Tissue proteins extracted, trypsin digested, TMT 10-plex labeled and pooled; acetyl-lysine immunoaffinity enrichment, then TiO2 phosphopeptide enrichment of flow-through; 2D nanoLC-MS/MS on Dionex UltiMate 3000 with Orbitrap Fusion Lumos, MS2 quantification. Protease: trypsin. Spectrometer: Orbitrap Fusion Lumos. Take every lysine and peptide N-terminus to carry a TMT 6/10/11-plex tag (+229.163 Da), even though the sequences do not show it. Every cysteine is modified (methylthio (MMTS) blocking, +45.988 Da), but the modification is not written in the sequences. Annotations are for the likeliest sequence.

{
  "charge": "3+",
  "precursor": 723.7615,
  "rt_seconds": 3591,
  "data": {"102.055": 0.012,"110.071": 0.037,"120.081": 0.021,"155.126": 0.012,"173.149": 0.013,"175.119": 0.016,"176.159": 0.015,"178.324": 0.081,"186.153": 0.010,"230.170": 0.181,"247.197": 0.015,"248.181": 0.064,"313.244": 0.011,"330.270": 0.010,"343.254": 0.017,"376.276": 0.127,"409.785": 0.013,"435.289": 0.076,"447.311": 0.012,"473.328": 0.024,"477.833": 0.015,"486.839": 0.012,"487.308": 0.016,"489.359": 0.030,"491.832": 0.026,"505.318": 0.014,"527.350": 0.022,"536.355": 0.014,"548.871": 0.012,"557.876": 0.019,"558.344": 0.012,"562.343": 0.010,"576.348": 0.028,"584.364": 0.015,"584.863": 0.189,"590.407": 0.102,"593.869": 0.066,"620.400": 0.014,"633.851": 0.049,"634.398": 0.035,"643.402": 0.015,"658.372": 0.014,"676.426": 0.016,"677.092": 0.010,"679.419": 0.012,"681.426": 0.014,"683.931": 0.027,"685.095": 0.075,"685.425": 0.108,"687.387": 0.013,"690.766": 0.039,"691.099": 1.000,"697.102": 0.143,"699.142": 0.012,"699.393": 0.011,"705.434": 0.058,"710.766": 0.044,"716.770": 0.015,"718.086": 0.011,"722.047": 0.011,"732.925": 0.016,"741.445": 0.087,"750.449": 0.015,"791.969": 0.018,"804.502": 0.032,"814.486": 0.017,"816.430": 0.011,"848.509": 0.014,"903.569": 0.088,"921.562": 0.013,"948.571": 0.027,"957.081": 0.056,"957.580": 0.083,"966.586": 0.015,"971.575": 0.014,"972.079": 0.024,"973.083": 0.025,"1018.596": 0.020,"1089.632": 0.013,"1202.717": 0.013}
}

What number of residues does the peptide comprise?
It has 13 residues.

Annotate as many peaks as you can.
230.170: whole tag
376.276: y1
435.289: b4-H3PO4^2
489.359: y2
491.832: b5-H3PO4^2
527.350: b6-H3PO4^2
584.863: b7-H3PO4^2
590.407: y3
633.851: b7^2
634.398: b8-H3PO4^2
683.931: b9-H3PO4^2
691.099: parent-H3PO4^3
705.434: y4
718.086: parent-NH3^3
732.925: b9^2
741.445: b10-H3PO4^2
791.969: b11-H3PO4^2
804.502: y5
848.509: b12-H3PO4^2
903.569: y6
1018.596: y7
1089.632: y8
1202.717: y9

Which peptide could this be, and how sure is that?
RKGS(+79.97)LADVVDTLK (confidence 0.99)

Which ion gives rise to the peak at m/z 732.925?
The peak at m/z 732.925 belongs to b9^2, i.e. the first 9 residues (RKGSLADVV), charge 2+.